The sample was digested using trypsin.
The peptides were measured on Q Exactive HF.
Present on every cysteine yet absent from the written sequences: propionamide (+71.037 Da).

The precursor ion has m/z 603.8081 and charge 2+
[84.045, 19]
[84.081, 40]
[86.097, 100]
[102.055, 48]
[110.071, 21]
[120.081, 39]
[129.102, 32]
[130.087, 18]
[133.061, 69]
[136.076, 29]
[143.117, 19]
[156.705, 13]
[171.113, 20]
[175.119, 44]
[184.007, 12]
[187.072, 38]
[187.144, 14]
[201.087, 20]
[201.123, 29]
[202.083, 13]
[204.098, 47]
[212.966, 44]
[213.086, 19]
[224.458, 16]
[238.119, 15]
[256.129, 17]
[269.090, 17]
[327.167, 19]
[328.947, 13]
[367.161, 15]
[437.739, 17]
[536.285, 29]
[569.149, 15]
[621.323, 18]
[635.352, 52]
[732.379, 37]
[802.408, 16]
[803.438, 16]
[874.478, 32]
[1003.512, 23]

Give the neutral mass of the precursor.
1205.602 Da, where the mass equals 2 times (m/z − 1.00728).

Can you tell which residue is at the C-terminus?
The residue is asparagine (N).

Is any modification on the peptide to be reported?
The answer is no.

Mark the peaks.
84.05: immonium E-H2O
86.10: immonium L/I
102.06: immonium E
110.07: immonium H
133.06: y1
143.12: a2
171.11: b2
187.07: y2-NH3
201.09: internal AE
204.10: y2
437.74: b9^2+
536.29: b5
635.35: b6
803.44: b8
874.48: b9
1003.51: b10

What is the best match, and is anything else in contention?
1) GIHVEVPAAEAN - 0.99

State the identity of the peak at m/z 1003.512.
Assignment for m/z 1003.512: b10, i.e. the first 10 residues (GIHVEVPAAE), charge 1+.